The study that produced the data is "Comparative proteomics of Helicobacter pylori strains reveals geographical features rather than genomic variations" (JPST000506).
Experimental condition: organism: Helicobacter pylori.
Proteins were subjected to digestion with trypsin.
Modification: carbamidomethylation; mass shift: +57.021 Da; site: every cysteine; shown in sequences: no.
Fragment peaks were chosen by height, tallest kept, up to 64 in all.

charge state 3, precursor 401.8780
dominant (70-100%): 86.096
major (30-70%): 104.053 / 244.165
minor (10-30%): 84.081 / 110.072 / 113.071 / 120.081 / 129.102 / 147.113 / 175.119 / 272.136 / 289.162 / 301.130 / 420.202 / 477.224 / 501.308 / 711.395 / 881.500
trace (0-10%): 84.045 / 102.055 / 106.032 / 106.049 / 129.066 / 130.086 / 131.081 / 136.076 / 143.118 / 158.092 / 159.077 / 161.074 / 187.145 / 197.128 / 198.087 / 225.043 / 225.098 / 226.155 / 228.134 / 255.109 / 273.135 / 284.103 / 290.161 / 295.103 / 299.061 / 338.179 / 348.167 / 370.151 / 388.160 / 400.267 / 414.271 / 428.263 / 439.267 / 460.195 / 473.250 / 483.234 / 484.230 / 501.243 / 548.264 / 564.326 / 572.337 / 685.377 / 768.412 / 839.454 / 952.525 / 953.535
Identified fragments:
y1 147.11
y2 244.17
y4 414.27
y5 501.31
y6 572.34
b2 301.13
b3 388.16
b4 501.24
y1-H2O 129.10
y1-NH3 130.09
y2-H2O 226.16
y7-H2O 685.38
b3-H2O 370.15
b4-H2O 483.23
a2 273.14
a4 473.25
internal AS-CO 131.08
internal AS 159.08
internal HS 225.10
internal HSL 338.18
imm(K-NH3) 84.08
imm(L/I) 86.10
imm(M) 104.05
imm(H) 110.07
imm(Y) 136.08
Likeliest peptide: YHSLMASGLPK
Reliability: confident
Monoisotopic mass: 1202.6118 Da | Explained intensity: 59% | Bonds covered: 8 of 10 | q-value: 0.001 | From protein: Anthranilate synthase component 2 (trpG, O25868) | Location: 132-142 | Neutral mass: 1202.612 Da | Residues whose order the peaks leave open: Y1-H2, G8-L9